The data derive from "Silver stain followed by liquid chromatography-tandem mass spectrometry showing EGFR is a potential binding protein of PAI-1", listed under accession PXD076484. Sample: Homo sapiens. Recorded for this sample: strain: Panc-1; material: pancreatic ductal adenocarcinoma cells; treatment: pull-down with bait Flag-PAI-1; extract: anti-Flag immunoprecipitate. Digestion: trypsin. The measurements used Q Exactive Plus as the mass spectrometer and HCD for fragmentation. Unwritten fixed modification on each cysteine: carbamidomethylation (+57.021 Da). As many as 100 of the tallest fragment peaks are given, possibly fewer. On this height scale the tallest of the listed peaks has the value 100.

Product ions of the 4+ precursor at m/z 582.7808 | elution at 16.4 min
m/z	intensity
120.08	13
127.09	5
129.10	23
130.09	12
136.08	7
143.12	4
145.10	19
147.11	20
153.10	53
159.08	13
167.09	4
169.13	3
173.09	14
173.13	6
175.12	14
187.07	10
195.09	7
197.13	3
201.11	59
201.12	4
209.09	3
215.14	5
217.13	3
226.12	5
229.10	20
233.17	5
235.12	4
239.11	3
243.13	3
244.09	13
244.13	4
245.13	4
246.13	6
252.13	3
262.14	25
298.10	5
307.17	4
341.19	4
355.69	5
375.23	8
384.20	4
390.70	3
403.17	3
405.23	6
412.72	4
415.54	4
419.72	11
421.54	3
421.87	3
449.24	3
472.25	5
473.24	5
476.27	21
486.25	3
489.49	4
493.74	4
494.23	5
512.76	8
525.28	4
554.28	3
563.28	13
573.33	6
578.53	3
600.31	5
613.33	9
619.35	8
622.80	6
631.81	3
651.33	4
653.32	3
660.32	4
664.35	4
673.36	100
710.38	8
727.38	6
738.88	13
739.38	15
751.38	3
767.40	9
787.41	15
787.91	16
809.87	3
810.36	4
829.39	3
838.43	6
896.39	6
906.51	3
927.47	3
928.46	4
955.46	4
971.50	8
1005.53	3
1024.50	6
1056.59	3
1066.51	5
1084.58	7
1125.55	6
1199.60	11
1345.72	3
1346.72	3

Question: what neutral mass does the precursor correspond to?
2327.094 Da, the result of (m/z minus 1.00728) times 4.

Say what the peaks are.
m/z 175.12: y1
m/z 405.23: y3
m/z 476.27: y4
m/z 613.33: y5
m/z 307.17: y5++
m/z 710.38: y6
m/z 355.69: y6++
m/z 767.40: y7
m/z 384.20: y7++
m/z 838.43: y8
m/z 419.72: y8++
m/z 1024.50: y10
m/z 512.76: y10++
m/z 1125.55: y11
m/z 563.28: y11++
m/z 631.81: y12++
m/z 421.54: y12+++
m/z 660.32: y13++
m/z 187.07: b2
m/z 244.09: b3
m/z 494.23: b5
m/z 896.39: b8
m/z 1066.51: b10
m/z 809.87: b16++
m/z 554.28: y11-H2O++
m/z 622.80: y12-H2O++
m/z 159.08: a2
m/z 578.53: precursor-NH3++++
m/z 226.12: int(AGP)
m/z 403.17: int(CLE)
m/z 421.87: y12+++ 13C
m/z 810.36: b16++ 13C

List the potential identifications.
DAGLHCLELGHTGEAGPHAMVR, 0.99
Apparently also in the isolation window: ATPMPSRPSTTPFIDK/3 at m/z 582.64, with y1 147.11, b2 173.09, y2 262.14, y3 375.23, y5 619.35, y9 1005.53, y12 1345.72